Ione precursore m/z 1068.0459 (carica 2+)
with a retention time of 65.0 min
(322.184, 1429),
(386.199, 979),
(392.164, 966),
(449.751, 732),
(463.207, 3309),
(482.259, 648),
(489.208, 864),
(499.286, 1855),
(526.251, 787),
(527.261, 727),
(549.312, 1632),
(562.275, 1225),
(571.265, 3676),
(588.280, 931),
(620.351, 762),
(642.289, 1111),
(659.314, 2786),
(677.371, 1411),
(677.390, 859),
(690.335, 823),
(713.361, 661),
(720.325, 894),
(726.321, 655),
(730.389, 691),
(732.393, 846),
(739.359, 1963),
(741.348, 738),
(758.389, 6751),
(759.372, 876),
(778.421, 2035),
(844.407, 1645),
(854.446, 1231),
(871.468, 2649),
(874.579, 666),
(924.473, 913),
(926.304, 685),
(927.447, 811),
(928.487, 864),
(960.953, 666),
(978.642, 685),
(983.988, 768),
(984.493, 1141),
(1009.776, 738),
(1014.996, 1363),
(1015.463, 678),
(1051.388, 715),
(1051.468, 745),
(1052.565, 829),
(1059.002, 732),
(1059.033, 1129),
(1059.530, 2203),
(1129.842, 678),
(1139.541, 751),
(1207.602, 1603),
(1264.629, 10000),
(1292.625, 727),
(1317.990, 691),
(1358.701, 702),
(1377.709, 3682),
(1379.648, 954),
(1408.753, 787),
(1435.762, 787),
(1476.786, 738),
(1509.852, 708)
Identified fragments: 322.184 [y(2) +FR] | 549.312 [y(4) +NL] | 620.351 [y(5) +A] | 677.371 [y(6) +G] | 778.421 [y(7) +T] | 1207.602 [y(12)] | 1264.629 [y(13) +G] | 1377.709 [y(14) +I] | 1476.786 [y(15) +V] | 386.199 [b(4)] | 499.286 [b(5) +L] | 659.314 [b(6) +C(+57.02)] | 758.389 [b(7) +V] | 871.468 [b(8) +I] | 928.487 [b(9) +G] | 482.259 [b(5)-NH3] | 642.289 [b(6)-NH3] | 741.348 [b(7)-NH3] | 854.446 [b(8)-NH3] | 1139.541 [b(12)-H2O] | 730.389 [a(7)] | 1059.033 [prec-H2O 2+] | 1059.530 [prec-NH3 2+] | 489.208 [int TNLC(+57.02)]
Rank 1: GITNLC(+57.02)VIGGDGSLTGANLFR (low); else GITNLC(+57.02)VIGGDGSLTGANIFR (low)
Precursor neutral mass: 2134.077 Da

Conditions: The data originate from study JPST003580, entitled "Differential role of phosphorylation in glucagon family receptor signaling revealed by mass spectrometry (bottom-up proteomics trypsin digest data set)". Species sampled: Homo sapiens. Recorded for this sample: strain: FreeStyle 293-F; material: cells; treatment: vehicle (DMSO); time: 10 min. The enzyme used for digestion was trypsin.